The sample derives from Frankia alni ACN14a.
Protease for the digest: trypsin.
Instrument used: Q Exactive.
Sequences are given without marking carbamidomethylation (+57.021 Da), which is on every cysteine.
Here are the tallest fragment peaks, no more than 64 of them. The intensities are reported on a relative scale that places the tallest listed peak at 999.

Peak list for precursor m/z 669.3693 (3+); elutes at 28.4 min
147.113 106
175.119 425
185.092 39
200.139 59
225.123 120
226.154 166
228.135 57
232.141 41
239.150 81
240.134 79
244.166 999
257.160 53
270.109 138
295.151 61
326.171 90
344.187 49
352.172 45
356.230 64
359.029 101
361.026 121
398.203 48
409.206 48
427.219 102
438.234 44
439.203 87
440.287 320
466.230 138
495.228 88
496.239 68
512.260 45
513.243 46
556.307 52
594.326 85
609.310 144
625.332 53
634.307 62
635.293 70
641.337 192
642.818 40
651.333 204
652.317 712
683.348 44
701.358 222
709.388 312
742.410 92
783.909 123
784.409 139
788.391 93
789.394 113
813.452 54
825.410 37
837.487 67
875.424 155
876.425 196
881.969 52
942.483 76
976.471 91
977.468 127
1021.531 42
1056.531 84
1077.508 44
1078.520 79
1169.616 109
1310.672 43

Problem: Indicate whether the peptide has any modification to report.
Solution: No reportable modification.

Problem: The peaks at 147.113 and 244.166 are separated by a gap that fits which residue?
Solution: Delta = 97.053; match: proline (P) (residue mass 97.053).

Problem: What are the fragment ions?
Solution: 147.11 y1 +K; 244.17 y2 +P; 440.29 y4 +PV; 709.39 y7 +PGD; 837.49 y8 +K; 257.16 b2 +KQ; 356.23 b3 +V; 556.31 b5 +EA; 742.41 b7 +SV; 813.45 b8 +A; 942.48 b9 +E; 1056.53 b10 +N; 1169.62 b11 +L; 783.91 b15²⁺; 881.97 b17²⁺ +PV; 226.15 y2-H2O; 594.33 y6-H2O; 239.15 b2-H2O; 240.13 b2-NH3; 625.33 b6-H2O; 270.11 internal PGD; 398.20 internal KPGD; 409.21 internal DPVP; 466.23 internal PGDPV; 784.41 b15²⁺+i

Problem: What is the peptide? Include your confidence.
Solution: KQVEASVAENLKPGDPVPK, probability 99%

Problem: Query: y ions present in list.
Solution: y1, y2, y4, y7 and y8.

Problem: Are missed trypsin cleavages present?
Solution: Count: 1. Location: after K1.

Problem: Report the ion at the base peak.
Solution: Identity of m/z 244.166: y2 - the last 2 residues (PK), charge 1+.

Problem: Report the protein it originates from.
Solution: DUF2993 domain-containing protein (FRAAL1579, Q0RQE1), residues 67 to 85.